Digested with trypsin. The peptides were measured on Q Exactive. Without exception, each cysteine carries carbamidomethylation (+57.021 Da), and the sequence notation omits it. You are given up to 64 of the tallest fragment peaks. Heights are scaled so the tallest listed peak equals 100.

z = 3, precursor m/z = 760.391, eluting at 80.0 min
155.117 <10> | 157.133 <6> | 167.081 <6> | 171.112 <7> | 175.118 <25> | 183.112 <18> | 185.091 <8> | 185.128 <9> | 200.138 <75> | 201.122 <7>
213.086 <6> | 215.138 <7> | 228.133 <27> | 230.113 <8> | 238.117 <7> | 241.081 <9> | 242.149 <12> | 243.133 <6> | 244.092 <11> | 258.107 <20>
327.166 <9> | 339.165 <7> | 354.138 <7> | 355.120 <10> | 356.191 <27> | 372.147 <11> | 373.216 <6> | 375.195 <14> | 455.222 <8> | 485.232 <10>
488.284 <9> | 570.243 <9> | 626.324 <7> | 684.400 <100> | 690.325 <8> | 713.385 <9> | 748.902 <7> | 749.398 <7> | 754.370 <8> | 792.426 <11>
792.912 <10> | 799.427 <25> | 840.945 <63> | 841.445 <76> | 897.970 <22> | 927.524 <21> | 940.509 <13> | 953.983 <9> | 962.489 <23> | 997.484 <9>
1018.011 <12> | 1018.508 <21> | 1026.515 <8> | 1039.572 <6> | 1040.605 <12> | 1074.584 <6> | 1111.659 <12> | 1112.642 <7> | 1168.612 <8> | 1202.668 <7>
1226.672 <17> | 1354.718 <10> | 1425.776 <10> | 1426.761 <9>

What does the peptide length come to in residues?
21 residues in total.

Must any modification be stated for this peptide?
None.

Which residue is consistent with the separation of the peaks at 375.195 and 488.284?
The difference is 113.089, which corresponds to leucine or isoleucine (L/I), residue mass 113.084.

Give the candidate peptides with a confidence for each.
NLQENPSAAQDALKDPVIAER
Match probability: 99%
Other candidates: none in contention

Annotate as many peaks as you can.
ion	m/z
y1	175.118
y3	375.195
y4	488.284
y6	684.400
y7	799.427
y8	927.524
y9	1040.605
y11	1226.672
y12	1354.718
y13	1425.776
y13^2+	713.385
y14^2+	748.902
y15^2+	792.426
y16^2+	840.945
y17^2+	897.970
y18^2+	962.489
y19^2+	1026.515
b2	228.133
b3	356.191
b4	485.232
y18-17^2+	953.983
y19-17^2+	1018.011
b3-17	339.165
a2	200.138
int. AL-28	157.133
int. PS-18	167.081
int. PS	185.091
int. AL	185.128
int. DP	213.086
int. SAA	230.113
int. LQ	242.149
int. EN	244.092
int. QE	258.107
int. PSAA	327.166
int. QEN-18	354.138
int. QEN	372.147
int. PSAAQ	455.222
y14^2+ 13C	749.398
y16^2+ 13C	841.445
y19-17^2+ 13C	1018.508

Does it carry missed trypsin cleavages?
1 missed, following K14.

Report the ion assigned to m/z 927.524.
m/z 927.524 corresponds to y8, i.e. the last 8 residues (KDPVIAER), charge 1+.

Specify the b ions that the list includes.
b2, b3 and b4.